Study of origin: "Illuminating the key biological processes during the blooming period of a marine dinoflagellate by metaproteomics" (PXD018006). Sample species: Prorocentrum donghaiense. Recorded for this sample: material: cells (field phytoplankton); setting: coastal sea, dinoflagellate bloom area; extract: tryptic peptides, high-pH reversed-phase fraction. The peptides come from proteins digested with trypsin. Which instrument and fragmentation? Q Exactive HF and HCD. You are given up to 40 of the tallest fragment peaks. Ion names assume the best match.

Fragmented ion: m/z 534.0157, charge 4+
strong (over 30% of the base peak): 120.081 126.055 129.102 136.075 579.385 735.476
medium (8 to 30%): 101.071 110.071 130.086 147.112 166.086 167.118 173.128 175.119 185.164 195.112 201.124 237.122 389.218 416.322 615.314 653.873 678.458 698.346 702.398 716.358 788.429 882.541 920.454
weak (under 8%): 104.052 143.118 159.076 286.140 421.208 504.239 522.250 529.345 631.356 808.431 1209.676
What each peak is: 147.112: y_1; 716.358: b_14++; 129.102: y_1-H2O; 130.086: y_1-NH3; 201.124: y_2-NH3; 615.314: y_11-H2O++; 104.052: imm(M); 110.071: imm(H); 136.075: imm(Y)
Possible identities:
#1 VM(+15.99)GLDLPSGGHLTHGYYTAK	60%
Neutral mass: 2132.034 Da